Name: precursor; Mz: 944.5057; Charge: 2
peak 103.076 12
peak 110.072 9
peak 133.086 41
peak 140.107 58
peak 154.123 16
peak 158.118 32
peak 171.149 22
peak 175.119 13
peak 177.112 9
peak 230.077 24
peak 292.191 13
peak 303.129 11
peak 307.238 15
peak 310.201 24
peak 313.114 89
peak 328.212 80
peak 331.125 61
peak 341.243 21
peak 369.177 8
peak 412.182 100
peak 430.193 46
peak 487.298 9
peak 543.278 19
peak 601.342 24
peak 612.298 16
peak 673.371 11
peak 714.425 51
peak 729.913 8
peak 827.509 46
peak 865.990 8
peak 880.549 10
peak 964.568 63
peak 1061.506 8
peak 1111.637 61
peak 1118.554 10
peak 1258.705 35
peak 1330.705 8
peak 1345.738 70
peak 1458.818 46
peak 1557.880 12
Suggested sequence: [Carbamyl]-DATVLSFFHILNGAALR (confidence 0.85)
Modifications: carbamylation on the N-terminus | Molecular formula: C86H134N24O24 | Theoretical neutral mass: 1887.0003 Da | Error: -1.8 ppm | Share of listed intensity explained: 68% | Backbone bonds with an ion: 12 of 16 | From protein: Leucine-rich PPR motif-containing protein, mitochondrial (Lrpprc, Q6PB66) | Taxon: Mus musculus
Peak labels: 110.072 (Imm-H); 175.119 (y1); 230.077 (b2); 303.129 (a3); 313.114 (b3-18); 331.125 (b3); 412.182 (b4-18); 430.193 (b4); 487.298 (y5); 543.278 (b5); 601.342 (y6); 612.298 (b6-18); 673.371 (y12^2); 714.425 (y7); 729.913 (y13^2); 827.509 (y8); 964.568 (y9); 1061.506 (b9); 1111.637 (y10); 1258.705 (y11); 1345.738 (y12); 1458.818 (y13); 1557.880 (y14)

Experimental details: The sample was sourced from Mus musculus. Recorded for this sample: strain: NIH3T3; material: cell lysate; extract: biotinylated 20(S)-hydroxycholesterol probe pulldown. The digestion used trypsin. Fragmentation method: HCD.